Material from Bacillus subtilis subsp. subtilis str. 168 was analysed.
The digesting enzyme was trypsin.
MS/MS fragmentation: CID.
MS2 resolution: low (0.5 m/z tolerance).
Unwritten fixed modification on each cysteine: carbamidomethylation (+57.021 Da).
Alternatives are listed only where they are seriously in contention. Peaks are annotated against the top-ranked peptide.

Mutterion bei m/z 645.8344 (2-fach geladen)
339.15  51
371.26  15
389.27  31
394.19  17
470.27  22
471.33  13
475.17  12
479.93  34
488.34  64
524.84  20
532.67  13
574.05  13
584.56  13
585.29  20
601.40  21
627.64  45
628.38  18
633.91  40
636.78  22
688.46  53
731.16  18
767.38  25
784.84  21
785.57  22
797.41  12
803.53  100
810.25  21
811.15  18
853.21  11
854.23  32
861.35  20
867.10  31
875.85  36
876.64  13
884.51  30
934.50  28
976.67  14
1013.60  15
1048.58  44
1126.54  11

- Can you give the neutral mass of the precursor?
  1289.654 Da, found by subtracting 1.00728 from the m/z and multiplying the difference by 2.

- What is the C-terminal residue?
  K, lysine.

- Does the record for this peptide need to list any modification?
  No.

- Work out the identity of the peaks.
  339.15 b3-18, 371.26 y3-18, 389.27 y3, 470.27 b4-18, 488.34 y4, 524.84 y9^2, 585.29 b5-18, 601.40 y5, 636.78 precursor-18^2, 688.46 y6, 803.53 y7, 884.51 b8-18, 934.50 y8, 1048.58 y9, 1126.54 b10-18

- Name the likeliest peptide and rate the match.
    ELNMDSIVEIK, 99%

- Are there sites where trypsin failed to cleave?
  There are none.

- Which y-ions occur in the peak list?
  y3, y4, y5, y6, y7, y8 and y9.

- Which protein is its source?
  tRNA hydroxylation protein P2 (trhP2, O32035), residues 142 to 152.